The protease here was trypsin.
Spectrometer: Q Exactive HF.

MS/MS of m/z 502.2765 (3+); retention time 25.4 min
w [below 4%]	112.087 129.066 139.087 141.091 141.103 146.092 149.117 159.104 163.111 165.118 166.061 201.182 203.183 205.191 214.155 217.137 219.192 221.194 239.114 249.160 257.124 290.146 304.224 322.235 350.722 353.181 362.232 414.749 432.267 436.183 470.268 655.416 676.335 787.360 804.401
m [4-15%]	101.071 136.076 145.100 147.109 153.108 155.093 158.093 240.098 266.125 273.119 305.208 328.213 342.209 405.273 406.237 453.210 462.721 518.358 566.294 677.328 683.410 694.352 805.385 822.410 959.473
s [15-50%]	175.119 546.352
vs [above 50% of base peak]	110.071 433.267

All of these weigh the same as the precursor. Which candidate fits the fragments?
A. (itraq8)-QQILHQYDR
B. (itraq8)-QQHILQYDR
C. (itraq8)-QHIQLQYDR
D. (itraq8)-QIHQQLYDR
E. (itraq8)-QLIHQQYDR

The answer is (itraq8)-QIHQQLYDR, option D. Tally of matched b and y ions: 4 for A, 6 for B, 9 for C, 13 for D and 6 for E.

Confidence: confident
Marked peaks: imm Q at 101.071, imm H at 110.071, imm R-NH3 at 112.087, imm Y at 136.076, y1-NH3 at 158.093, y1 at 175.119, internal QQ at 257.124, internal HQ at 266.125, y2-NH3 at 273.119, y2 at 290.146, b3++ at 342.209, a1 at 405.273, b4++ at 406.237, b1 at 433.267, y3-NH3 at 436.183, y3 at 453.210, b5++ at 470.268, a2 at 518.358, b2 at 546.352, y4 at 566.294, a3 at 655.416, y5-H2O at 676.335, y5-NH3 at 677.328, b3 at 683.410, y5 at 694.352, y6-H2O at 804.401, y6-NH3 at 805.385, y6 at 822.410, y7 at 959.473